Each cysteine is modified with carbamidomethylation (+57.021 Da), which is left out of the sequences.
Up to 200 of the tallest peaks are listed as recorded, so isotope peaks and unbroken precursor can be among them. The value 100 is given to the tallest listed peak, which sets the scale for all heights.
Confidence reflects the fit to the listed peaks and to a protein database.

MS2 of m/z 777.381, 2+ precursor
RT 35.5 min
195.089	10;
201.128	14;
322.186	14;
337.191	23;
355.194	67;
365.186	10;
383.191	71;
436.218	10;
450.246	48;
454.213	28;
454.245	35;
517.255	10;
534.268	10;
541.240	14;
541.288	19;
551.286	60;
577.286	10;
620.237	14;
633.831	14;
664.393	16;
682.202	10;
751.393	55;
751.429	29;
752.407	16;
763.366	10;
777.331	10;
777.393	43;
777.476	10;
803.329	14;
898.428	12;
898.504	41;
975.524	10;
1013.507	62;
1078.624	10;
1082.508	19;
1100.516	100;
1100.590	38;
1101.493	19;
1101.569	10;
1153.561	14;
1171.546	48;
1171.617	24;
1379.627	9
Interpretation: [Gln->pyro-Glu]-QASLASDFSLTQFR
Probability: 0.99
Molecular formula: C69H104N18O23 | Matched intensity: 68% | Bonds covered: 10 of 13 | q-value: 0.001 | Stretches of unproven order: Q1-L4
Marked peaks: 322.19 y2, 355.19 a4, 365.19 b4-H2O, 383.19 b4, 436.22 b5-H2O, 450.25 y3, 454.25 b5, 534.27 y4-NH3, 541.24 b6, 551.29 y4, 577.29 y10-H2O^2, 633.83 y11-H2O^2, 664.39 y5, 751.39 y6, 752.41 y6+i, 803.33 b8, 898.50 y7, 1013.51 y8, 1082.51 y9-H2O, 1100.52 y9, 1153.56 y10-H2O, 1171.55 y10, 1379.63 b13

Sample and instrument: This sample is of Opisthorchis viverrini origin. Sample conditions: material: 120k extracellular vesicles from adult worm excretory/secretory products; medium: RPMI 1640 with 1% glucose; extract: intravesicular cargo proteins (sonication release); fraction: gel slice 1. Digestion enzyme: trypsin. The mass spectrometer used for acquisition was TripleTOF 6600.